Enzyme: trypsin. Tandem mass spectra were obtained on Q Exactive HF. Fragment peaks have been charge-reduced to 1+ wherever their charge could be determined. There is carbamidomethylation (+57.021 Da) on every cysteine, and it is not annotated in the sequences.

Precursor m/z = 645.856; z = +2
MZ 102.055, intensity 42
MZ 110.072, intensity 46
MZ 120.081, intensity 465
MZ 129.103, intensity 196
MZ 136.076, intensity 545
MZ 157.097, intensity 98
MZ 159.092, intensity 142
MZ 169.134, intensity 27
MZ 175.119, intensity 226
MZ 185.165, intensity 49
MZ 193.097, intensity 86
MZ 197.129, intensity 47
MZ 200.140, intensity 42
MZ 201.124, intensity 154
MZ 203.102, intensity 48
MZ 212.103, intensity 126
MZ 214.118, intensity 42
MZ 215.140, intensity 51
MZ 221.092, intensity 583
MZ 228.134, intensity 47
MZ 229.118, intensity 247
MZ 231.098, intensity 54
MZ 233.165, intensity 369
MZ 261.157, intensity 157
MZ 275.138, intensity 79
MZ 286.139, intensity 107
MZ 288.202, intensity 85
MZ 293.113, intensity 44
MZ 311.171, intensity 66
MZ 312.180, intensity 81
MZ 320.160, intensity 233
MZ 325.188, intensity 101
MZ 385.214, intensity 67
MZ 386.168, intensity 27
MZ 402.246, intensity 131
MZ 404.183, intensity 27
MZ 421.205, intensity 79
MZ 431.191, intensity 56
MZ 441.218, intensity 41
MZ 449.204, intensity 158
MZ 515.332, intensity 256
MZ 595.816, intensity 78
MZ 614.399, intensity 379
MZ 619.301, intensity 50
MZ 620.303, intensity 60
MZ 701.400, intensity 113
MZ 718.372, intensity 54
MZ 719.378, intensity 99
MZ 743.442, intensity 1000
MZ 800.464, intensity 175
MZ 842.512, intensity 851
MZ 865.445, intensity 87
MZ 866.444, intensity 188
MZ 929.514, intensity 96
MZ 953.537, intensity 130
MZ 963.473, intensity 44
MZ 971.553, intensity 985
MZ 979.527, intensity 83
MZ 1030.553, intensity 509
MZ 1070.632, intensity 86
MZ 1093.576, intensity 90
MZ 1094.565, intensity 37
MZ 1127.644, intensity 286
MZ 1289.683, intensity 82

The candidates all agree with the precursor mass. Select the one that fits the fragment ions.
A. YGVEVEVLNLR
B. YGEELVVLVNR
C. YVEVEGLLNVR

Option A. b and y ions that find a matching peak: 13 for A, 4 for B and 5 for C.

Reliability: 99%
Annotation:
* 102.055 = immonium E
* 129.103 = internal-GV-28
* 136.076 = immonium Y
* 157.097 = internal-GV
* 175.119 = y1
* 193.097 = a2
* 200.140 = internal-LN-28
* 201.124 = internal-VE-28
* 221.092 = b2
* 228.134 = internal-LN
* 229.118 = internal-VE
* 286.139 = internal-GVE
* 288.202 = y2
* 320.160 = b3
* 402.246 = y3
* 431.191 = b4-18
* 449.204 = b4
* 515.332 = y4
* 614.399 = y5
* 743.442 = y6
* 842.512 = y7
* 953.537 = y8-18
* 971.553 = y8
* 1070.632 = y9
* 1127.644 = y10